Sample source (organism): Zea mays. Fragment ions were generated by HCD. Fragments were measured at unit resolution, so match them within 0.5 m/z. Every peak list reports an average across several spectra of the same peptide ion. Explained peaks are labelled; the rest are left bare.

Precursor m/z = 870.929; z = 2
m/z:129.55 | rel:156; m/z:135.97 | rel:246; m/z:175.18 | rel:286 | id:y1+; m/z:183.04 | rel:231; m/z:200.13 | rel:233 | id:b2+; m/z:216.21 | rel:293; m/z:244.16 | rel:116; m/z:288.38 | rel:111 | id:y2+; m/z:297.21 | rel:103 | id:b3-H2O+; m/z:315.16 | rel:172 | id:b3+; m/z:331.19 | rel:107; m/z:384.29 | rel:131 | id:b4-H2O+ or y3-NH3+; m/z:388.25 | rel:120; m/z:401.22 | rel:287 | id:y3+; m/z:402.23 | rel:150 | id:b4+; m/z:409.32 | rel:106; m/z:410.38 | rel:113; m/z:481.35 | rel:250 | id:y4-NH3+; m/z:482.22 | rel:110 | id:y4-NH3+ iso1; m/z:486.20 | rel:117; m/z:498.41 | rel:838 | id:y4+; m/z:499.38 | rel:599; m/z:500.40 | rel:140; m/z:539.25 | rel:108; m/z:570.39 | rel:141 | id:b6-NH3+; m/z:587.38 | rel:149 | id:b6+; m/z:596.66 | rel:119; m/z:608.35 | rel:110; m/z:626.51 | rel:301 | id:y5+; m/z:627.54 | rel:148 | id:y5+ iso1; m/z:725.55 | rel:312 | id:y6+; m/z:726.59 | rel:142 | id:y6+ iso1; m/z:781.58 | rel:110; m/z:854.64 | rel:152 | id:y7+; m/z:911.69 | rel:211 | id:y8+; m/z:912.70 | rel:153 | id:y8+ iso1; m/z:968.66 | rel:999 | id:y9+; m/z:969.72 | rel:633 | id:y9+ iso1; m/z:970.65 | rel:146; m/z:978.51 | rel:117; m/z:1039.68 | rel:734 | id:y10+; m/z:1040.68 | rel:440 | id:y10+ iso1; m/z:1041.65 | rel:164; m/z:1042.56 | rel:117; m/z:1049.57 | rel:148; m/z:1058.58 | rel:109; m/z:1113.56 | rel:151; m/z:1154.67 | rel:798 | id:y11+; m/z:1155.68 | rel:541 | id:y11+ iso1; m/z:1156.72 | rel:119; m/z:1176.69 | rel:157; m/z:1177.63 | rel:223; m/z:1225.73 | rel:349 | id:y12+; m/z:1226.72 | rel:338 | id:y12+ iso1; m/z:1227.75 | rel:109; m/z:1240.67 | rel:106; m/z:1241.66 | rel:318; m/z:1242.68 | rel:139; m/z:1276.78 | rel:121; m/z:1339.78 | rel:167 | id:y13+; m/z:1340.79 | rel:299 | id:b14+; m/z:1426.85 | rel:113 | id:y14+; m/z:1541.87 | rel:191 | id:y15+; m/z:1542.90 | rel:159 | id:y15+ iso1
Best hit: AQDSNADAGGEVQPLLR 99%
PTMs: none
Chemical formula: C71H117N23O28
Theoretical neutral mass: 1739.8438 Da
Bonds covered: 15 of 16
Residues the ladder does not order: A1-Q2